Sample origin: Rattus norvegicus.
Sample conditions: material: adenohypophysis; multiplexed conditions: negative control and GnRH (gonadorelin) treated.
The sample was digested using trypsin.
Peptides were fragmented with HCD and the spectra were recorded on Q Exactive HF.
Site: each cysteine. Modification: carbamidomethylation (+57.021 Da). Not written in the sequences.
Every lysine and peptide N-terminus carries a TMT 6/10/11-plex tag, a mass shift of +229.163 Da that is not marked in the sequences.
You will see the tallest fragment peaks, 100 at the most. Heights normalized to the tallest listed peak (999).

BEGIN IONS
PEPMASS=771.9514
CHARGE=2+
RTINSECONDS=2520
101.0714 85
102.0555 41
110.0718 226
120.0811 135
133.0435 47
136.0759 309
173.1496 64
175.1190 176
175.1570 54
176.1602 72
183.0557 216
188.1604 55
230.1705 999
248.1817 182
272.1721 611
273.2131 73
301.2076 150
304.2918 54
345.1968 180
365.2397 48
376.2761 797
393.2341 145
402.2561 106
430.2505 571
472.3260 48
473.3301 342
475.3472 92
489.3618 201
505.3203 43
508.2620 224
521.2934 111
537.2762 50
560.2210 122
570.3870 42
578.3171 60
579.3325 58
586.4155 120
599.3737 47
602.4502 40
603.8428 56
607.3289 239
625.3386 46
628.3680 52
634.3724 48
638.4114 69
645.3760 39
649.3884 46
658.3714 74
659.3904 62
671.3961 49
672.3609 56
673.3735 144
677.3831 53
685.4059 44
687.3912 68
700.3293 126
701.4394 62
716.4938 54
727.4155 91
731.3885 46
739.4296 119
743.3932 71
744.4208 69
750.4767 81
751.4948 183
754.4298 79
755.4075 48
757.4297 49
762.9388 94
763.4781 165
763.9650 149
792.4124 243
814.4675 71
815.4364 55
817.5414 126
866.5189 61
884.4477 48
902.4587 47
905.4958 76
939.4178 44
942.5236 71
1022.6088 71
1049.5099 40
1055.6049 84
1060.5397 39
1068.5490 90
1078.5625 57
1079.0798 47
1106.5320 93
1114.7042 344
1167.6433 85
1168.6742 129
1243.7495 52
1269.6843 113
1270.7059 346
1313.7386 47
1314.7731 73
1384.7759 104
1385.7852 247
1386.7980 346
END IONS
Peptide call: YQGVN(+0.98)LYVK - secure, 99%
Chemical formula: C67[13C]8H117N13[15N]2O19
Precursor error: +1.5 ppm
Cleavages seen: 8 of 8
Neutral mass: 1541.888 Da
Matched peaks: 101.0714 (Q immonium); 136.0759 (Y immonium); 230.1705 (tag ion); 365.2397 (a1+); 376.2761 (y1+); 393.2341 (b1+); 475.3472 (y2+); 521.2934 (b2+); 578.3171 (b3+); 638.4114 (y3+); 649.3884 (a4+); 677.3831 (b4+); 751.4948 (y4+); 762.9388 (precursor-H2O++); 792.4124 (b5+); 866.5189 (y5+); 905.4958 (b6+); 1022.6088 (y7+); 1068.5490 (b7+); 1167.6433 (b8+)